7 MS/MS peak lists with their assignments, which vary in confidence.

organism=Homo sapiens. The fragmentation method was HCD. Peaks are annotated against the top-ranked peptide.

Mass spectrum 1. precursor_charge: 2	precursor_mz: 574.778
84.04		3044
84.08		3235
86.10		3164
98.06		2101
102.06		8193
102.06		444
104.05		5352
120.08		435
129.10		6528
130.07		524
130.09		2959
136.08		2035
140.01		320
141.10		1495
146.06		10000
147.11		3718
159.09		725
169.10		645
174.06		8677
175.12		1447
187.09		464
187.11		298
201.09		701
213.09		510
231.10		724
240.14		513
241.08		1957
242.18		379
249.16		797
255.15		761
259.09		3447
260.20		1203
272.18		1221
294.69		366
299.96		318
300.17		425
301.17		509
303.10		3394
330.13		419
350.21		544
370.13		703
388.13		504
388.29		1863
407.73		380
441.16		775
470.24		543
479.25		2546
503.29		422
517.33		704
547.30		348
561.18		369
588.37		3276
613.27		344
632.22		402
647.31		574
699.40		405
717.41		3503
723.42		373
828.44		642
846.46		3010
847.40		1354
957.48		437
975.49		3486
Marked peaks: {"146.06": "a1+", "174.06": "b1+", "102.06": "immonium E", "129.10": "y1-H2O+", "104.05": "immonium M", "147.11": "y1+", "717.41": "y6+", "975.49": "y8+", "259.09": "int EE", "303.10": "b2+", "588.37": "y5+", "84.08": "immonium K-NH3", "86.10": "immonium L/I", "84.04": "immonium E-H2O", "846.46": "y7+", "130.09": "y1-NH3+", "479.25": "y8-H2O++", "241.08": "int EE-H2O", "388.29": "y3+", "260.20": "y2+", "231.10": "int EE-CO", "517.33": "y4+", "370.13": "int EEE-H2O", "201.09": "int EA", "828.44": "y7-H2O+", "350.21": "y6-H2O++", "388.13": "int EEE", "957.48": "y8-H2O+", "330.13": "int EEA", "699.40": "y6-H2O+", "632.22": "b5+", "242.18": "y2-H2O+", "561.18": "b4+", "294.69": "y5++"}
First choice: [Acetyl]-MEEEAEKLK (0.99)

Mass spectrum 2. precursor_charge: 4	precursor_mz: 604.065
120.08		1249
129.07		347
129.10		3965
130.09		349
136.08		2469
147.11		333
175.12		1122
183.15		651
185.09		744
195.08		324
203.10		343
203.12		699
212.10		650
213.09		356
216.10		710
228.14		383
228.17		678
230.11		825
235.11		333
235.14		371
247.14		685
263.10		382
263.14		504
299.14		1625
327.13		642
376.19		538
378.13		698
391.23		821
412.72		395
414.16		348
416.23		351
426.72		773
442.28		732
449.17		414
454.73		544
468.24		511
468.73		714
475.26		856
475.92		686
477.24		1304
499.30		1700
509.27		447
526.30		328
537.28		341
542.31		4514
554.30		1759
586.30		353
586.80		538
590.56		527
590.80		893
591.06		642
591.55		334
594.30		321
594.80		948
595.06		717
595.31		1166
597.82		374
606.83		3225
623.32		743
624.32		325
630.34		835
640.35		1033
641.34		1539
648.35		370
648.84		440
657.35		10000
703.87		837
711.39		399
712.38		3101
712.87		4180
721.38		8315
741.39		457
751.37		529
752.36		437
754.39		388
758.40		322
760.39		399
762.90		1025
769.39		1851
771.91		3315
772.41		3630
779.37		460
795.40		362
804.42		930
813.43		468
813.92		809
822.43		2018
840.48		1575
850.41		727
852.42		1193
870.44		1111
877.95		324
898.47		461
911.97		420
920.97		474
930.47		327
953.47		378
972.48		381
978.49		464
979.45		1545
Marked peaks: {"657.35": "y12++", "721.38": "y13++", "542.31": "y10++", "712.87": "y13-NH3++", "772.41": "y14++ isotope", "771.91": "y14++", "606.83": "y11++", "712.38": "y13-H2O++", "136.08": "immonium Y", "822.43": "y15++", "769.39": "b6+", "554.30": "b4+", "499.30": "y5+", "299.14": "int YY-CO", "840.48": "y8+", "477.24": "b8-H2O++", "852.42": "b7-H2O+", "175.12": "y1+", "870.44": "b7+", "762.90": "y14-H2O++", "630.34": "y6+", "230.11": "int QT", "391.23": "b3+", "813.92": "y15-NH3++", "426.72": "b7-H2O++", "185.09": "int TT-H2O", "623.32": "b5-H2O+", "442.28": "y4+", "216.10": "int SQ", "228.17": "b2+", "212.10": "int GPG", "327.13": "int YY", "376.19": "b6-H2O++", "751.37": "b6-H2O+", "263.14": "int VY", "920.97": "y17-H2O++", "813.43": "y15-H2O++", "648.84": "y12-NH3++", "752.36": "b6-NH3+", "953.47": "b8-H2O+", "597.82": "y11-H2O++", "235.14": "int VY-CO", "648.35": "y12-H2O++", "414.16": "int YYS", "203.10": "int TT", "537.28": "b4-NH3+", "526.30": "a4+", "877.95": "y16-NH3++"}
First choice: KVYYSQTTQTESRPLMGPGIR selected as M+1 (0.90)

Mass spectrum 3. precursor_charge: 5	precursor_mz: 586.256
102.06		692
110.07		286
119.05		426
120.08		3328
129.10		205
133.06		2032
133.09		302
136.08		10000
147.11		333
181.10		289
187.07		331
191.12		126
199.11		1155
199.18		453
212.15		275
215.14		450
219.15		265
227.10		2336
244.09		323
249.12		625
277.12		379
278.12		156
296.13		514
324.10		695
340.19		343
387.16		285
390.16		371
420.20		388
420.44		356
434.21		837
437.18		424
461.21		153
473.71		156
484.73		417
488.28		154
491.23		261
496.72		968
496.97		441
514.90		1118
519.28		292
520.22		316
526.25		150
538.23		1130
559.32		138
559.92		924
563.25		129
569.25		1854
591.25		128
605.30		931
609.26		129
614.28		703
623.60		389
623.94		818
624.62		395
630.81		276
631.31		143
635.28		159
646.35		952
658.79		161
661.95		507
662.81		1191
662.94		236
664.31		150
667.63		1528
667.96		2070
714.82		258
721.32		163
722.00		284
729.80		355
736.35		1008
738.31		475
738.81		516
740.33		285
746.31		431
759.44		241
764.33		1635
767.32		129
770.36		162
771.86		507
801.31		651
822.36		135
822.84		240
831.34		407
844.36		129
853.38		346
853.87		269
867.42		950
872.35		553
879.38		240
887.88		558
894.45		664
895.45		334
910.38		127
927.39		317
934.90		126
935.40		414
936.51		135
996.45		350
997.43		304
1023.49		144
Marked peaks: {"136.08": "immonium Y", "667.96": "y17+++ isotope", "133.06": "y1+", "764.33": "b6+", "667.63": "y17+++", "538.23": "b4+", "324.10": "b2+", "102.06": "immonium E", "887.88": "y15++", "738.81": "y12++ isotope", "296.13": "y2+", "738.31": "y12++", "746.31": "b6-H2O+", "437.18": "b3+", "831.34": "y14++", "420.20": "int PAHN", "390.16": "int PEY", "729.80": "y12-NH3++", "996.45": "b17-NH3++", "340.19": "int PEL", "927.39": "b7+", "520.22": "b4-H2O+", "110.07": "immonium H", "879.38": "b15++", "822.84": "y14-NH3++", "635.28": "b5+", "526.25": "int PELGE"}
First choice: YC[Carbamidomethyl]LTPEYPELGEPAHNHHAHN[Deamidated]YYN (0.50) / YC[Carbamidomethyl]LTPEYPELGEPAHN[Deamidated]HHAHNYYN (0.45)

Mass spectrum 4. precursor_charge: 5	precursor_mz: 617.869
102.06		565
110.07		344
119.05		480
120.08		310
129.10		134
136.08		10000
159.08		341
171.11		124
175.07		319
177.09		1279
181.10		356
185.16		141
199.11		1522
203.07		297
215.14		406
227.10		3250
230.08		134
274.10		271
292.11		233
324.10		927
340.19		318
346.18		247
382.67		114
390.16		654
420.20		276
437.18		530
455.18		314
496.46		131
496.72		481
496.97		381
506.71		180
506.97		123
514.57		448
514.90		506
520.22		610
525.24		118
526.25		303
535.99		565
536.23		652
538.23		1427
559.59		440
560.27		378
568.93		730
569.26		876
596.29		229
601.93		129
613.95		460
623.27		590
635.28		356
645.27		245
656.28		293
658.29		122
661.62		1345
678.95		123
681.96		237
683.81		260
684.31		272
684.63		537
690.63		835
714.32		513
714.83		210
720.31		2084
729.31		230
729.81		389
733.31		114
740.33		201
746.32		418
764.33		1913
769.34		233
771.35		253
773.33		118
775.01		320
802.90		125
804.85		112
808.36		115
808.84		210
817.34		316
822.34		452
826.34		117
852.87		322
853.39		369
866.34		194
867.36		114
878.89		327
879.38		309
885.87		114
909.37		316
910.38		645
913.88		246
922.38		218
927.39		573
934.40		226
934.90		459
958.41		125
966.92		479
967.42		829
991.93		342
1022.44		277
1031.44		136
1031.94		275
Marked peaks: {"136.08": "immonium Y", "227.10": "int PE", "720.31": "y19+++", "764.33": "b6+", "199.11": "int TP", "538.23": "b4+", "177.09": "y2+", "324.10": "b2+", "967.42": "y17++ isotope", "390.16": "int PEY", "910.38": "y16++", "520.22": "b4-H2O+", "927.39": "b7+", "102.06": "immonium E", "437.18": "b3+", "966.92": "y17++", "746.32": "b6-H2O+", "215.14": "int LT", "181.10": "int TP-H2O", "635.28": "b5+", "110.07": "immonium H", "159.08": "y2-H2O+", "175.07": "int N[Deamidated]S-CO", "340.19": "int PEL", "817.34": "y14++", "909.37": "b7-H2O+", "455.18": "y4+", "879.38": "b15++", "526.25": "int PELGE", "203.07": "int N[Deamidated]S", "1022.44": "y18-H2O++", "420.20": "int PAHN", "1031.94": "y18++ isotope", "274.10": "y3-H2O+", "292.11": "y3+", "808.84": "y14-NH3++", "1031.44": "y18++", "958.41": "y17-NH3++", "171.11": "int LG", "733.31": "y12++"}
First choice: YC[Carbamidomethyl]LTPEYPELGEPAHNHHAHNYYN[Deamidated]SA (0.95)

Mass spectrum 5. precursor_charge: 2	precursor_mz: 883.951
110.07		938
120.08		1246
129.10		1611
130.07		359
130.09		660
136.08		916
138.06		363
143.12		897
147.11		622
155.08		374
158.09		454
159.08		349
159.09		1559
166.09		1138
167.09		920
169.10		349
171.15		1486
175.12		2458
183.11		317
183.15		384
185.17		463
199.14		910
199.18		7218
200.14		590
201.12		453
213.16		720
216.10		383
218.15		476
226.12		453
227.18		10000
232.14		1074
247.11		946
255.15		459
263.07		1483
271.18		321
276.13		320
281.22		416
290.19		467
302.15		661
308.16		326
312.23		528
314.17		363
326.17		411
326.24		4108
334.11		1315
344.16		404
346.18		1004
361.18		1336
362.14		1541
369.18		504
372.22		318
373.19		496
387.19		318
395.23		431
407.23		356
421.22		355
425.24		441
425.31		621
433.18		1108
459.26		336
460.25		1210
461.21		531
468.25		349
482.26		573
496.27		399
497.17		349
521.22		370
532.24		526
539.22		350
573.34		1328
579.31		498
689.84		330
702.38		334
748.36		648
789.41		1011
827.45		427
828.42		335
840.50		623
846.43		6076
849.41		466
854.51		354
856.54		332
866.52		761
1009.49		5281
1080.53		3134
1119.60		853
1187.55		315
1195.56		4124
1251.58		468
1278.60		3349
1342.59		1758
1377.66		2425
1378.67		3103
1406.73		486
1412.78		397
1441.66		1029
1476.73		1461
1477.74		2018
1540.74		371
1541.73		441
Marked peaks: {"227.18": "b2+", "199.18": "a2+", "846.43": "y8+", "1009.49": "y9+", "1195.56": "y11+", "326.24": "b3+", "1278.60": "y12-CH4SO+", "1080.53": "y10+", "1378.67": "y13-CH4SO+ isotope", "1377.66": "y13-CH4SO+", "1477.74": "y14-CH4SO+ isotope", "1342.59": "y12+", "362.14": "int VM[Oxidation]D", "171.15": "int VV-CO", "263.07": "int M[Oxidation]D", "1476.73": "y14-CH4SO+", "361.18": "y3+", "573.34": "y5+", "334.11": "int M[Oxidation]DA", "460.25": "y4+", "433.18": "int VM[Oxidation]DA", "232.14": "y2+", "1441.66": "y13+", "789.41": "y7+", "346.18": "int VVM[Oxidation]", "247.11": "int VM[Oxidation]", "136.08": "immonium Y", "199.14": "int VV", "213.16": "int IV", "425.31": "b4+", "461.21": "int VVM[Oxidation]D", "312.23": "int IVV", "1406.73": "b13+", "185.17": "int IV-CO", "1541.73": "y14+ isotope", "344.16": "y3-NH3+", "1540.74": "y14+", "497.17": "int M[Oxidation]DAY", "459.26": "int IVVM[Oxidation]", "828.42": "y8-H2O+", "702.38": "y6+", "387.19": "int GSEL"}
First choice: IIVVM[Oxidation]DAYGSELVERG (0.99)

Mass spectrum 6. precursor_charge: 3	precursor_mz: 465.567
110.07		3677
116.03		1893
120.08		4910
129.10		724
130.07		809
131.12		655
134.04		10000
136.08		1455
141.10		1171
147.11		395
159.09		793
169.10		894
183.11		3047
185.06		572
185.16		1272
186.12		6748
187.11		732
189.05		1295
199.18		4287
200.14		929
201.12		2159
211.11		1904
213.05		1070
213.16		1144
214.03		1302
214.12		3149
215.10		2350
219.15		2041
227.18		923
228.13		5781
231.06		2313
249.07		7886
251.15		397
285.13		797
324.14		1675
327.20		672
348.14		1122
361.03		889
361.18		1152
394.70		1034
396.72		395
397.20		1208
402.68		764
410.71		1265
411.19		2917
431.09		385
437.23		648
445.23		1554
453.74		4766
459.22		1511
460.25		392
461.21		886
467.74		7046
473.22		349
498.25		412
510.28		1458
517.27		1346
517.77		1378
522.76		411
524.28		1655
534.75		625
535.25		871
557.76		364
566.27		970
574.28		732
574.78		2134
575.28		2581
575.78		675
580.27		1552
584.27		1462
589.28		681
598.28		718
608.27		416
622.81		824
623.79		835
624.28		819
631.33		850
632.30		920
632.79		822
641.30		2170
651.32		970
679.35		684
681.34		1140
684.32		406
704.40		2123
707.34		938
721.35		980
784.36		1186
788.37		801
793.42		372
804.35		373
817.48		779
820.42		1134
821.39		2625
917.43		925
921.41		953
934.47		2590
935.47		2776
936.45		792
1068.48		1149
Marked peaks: {"134.04": "y1+", "249.07": "y2+", "467.74": "b7++", "186.12": "int NV-CO", "228.13": "b2+", "120.08": "immonium F", "110.07": "immonium H", "214.12": "int NV", "935.47": "b7+ isotope", "934.47": "b7+", "215.10": "int VD", "231.06": "y2-H2O+", "641.30": "y10++", "211.11": "b2-NH3+", "116.03": "y1-H2O+", "324.14": "int HW", "524.28": "b8++", "580.27": "y5-H2O+", "459.22": "b7-NH3++", "185.16": "int LV-CO", "784.36": "y6+", "361.18": "int NVF", "1068.48": "y8+", "213.16": "int LV", "348.14": "y3+", "921.41": "y7+", "200.14": "a2+", "632.30": "y10-H2O++", "461.21": "int HWH", "631.33": "b10++", "622.81": "b10-NH3++", "632.79": "y10-NH3++", "285.13": "int FH", "159.09": "immonium W", "187.11": "int VD-CO", "598.28": "y5+", "327.20": "b3+", "437.23": "int WHL", "534.75": "y8++", "608.27": "int FHWH", "498.25": "int NVFH", "251.15": "int HL"}
First choice: LNVFHWHLVDD (0.99)

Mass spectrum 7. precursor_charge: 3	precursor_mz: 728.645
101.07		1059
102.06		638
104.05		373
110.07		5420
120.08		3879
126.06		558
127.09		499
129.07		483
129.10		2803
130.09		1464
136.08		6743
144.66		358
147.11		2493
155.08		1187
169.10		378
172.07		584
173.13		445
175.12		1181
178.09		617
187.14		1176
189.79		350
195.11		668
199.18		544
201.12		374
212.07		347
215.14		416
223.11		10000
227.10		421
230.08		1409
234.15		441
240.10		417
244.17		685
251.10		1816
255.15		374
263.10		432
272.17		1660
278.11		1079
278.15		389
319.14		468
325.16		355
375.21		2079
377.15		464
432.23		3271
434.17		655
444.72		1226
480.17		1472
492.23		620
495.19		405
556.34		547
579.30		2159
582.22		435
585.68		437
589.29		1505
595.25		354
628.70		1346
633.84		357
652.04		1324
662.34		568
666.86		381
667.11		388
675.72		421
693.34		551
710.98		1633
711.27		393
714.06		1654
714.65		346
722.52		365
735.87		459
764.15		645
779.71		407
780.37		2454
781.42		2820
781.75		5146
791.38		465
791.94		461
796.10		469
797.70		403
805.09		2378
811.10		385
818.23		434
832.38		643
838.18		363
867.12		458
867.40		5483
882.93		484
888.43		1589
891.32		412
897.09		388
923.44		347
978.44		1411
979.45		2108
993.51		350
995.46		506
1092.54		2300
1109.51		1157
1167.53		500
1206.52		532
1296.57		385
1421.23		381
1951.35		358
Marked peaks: {"223.11": "a2+", "136.08": "immonium Y", "867.40": "y8+", "120.08": "immonium F", "432.23": "y4+", "129.10": "y1-H2O+", "147.11": "y1+", "780.37": "y7+", "579.30": "y5+", "375.21": "y3+", "251.10": "b2+", "480.17": "b4+", "130.09": "y1-NH3+", "978.44": "y9-NH3+", "230.08": "int ND", "155.08": "int GP", "1109.51": "y10+", "278.11": "int YN", "101.07": "immonium Q", "434.17": "int NDFG", "172.07": "int GN", "693.34": "y6+", "1206.52": "y11-NH3+", "995.46": "y9+", "127.09": "int GP-CO", "319.14": "int FGN", "377.15": "int NDF", "263.10": "int DF", "278.15": "y2+", "104.05": "immonium M"}
First choice: SYNDFGNYNNQSSNFGPMK (0.99)